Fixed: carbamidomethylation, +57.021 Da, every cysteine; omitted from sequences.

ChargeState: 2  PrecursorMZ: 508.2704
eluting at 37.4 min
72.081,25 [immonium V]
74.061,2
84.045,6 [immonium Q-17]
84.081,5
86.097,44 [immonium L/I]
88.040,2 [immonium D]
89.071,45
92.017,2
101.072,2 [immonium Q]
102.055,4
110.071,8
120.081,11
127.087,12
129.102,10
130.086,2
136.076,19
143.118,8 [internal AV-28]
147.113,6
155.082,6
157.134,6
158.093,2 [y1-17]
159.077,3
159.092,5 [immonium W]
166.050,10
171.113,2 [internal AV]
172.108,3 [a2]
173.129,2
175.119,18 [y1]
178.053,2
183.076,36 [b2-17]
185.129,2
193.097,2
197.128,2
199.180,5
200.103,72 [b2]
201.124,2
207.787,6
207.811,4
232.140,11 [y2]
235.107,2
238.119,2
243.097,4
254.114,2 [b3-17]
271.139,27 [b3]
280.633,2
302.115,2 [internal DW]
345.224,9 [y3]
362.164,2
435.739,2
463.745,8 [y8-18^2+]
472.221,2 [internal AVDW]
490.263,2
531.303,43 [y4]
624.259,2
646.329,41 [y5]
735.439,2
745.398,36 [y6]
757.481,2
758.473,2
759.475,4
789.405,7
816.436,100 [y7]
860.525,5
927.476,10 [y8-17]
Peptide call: AQAVDWIGR (very strong)
Modifications: none; Molecular formula: C45H70N14O13; Monoisotopic mass: 1014.5247 Da; Backbone bonds with an ion: 7 of 8; Protein match: Sulfonate/nitrate/taurine ABC transporter ATPase (RAM_01300, A0A9R0NQI2); Organism: Amycolatopsis mediterranei; Precursor neutral mass: 1014.526 Da; Order not shown by the fragments: A1-Q2

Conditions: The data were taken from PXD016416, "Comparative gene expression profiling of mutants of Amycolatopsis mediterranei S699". The sample analysed here came from Amycolatopsis mediterranei S699. Experimental condition: material: cells. Protein digestion was performed with trypsin. Data acquired on Q Exactive.